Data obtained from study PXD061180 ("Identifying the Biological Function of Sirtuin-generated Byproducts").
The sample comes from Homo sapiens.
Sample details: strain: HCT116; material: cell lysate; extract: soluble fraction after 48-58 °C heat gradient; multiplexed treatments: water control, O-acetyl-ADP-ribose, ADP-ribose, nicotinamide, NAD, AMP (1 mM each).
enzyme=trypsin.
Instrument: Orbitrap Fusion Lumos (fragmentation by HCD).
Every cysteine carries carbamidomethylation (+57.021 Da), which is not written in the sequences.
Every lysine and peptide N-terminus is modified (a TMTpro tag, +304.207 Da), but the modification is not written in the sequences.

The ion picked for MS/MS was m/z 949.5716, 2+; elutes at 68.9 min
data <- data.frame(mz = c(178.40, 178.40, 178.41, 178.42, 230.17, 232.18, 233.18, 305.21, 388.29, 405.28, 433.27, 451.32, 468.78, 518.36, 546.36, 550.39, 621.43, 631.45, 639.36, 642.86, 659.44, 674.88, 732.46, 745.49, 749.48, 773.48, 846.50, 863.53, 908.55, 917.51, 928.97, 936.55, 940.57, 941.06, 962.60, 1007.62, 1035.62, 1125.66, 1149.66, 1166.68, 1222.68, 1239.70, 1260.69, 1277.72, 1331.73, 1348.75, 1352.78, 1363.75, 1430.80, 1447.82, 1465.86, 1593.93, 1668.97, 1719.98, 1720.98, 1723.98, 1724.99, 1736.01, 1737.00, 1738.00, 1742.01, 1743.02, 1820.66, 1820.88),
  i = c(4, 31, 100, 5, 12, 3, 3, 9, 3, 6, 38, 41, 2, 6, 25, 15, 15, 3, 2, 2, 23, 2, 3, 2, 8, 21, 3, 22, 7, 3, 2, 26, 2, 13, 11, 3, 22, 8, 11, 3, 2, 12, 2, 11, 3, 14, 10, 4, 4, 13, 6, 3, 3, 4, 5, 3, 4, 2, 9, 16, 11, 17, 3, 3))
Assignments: 451.32 -> y1, 433.27 -> b1, 936.55 -> b5, 546.36 -> b2, 659.44 -> b3, 863.53 -> y5, 1035.62 -> b6, 773.48 -> b4, 550.39 -> y2, 621.43 -> y3, 1348.75 -> b9, 941.06 -> precursor-NH3(2+), 1447.82 -> b10, 1239.70 -> y8, 1149.66 -> b7, 962.60 -> y6, 1277.72 -> b8, 1352.78 -> y9, 305.21 -> tag ion, 1125.66 -> y7, 749.48 -> y4, 908.55 -> a5, 1465.86 -> y10, 518.36 -> a2, 405.28 -> a1, 1430.80 -> b10-NH3, 732.46 -> y4-NH3, 1331.73 -> b9-NH3, 846.50 -> y5-NH3, 631.45 -> a3, 1007.62 -> a6, 1222.68 -> y8-NH3, 940.57 -> precursor-H2O(2+), 745.49 -> a4, 1260.69 -> b8-NH3
Best candidate: QILNYVNQAVK, high, 99%
Chemical formula: C74[13C]14H146N18[15N]4O23
Monoisotopic mass: 1897.1282 Da
Precursor error: +0.2 ppm
Intensity explained: 62%
Bond coverage: 10 of 10
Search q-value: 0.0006
Species: Homo sapiens
Neutral mass: 1897.129 Da
Residues the ladder does not order: none